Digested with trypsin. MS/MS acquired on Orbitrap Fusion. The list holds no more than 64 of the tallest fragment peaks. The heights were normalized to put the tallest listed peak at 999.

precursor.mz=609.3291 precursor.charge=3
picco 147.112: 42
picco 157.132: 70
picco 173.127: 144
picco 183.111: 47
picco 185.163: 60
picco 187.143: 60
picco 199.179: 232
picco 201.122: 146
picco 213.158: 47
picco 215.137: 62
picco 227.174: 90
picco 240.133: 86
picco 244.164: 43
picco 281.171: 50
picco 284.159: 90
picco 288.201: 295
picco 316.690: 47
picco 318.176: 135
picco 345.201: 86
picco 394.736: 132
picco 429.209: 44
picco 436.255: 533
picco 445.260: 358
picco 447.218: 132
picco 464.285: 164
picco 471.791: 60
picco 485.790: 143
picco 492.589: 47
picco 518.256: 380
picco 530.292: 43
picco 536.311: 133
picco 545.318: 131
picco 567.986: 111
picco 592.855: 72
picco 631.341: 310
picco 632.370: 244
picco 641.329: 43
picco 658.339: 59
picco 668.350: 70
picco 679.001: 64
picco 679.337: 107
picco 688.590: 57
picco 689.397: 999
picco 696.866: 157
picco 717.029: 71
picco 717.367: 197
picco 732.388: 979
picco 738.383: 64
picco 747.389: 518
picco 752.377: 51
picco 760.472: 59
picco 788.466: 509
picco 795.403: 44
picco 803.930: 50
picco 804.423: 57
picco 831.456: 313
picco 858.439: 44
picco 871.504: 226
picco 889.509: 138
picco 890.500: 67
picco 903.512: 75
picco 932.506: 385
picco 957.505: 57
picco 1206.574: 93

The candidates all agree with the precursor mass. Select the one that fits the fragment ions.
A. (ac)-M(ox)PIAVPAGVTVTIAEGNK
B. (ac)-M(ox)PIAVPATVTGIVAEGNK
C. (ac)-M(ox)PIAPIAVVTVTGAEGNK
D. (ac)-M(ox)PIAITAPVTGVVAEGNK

A, i.e. (ac)-M(ox)PIAVPAGVTVTIAEGNK.

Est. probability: 99%
Identified fragments: y1 147.112, y3 318.176, y4-H2O 429.209, y4 447.218, y5 518.256, y6 631.341, y7 732.388, b7 738.383, b8 795.403, y8 831.456, y9 932.506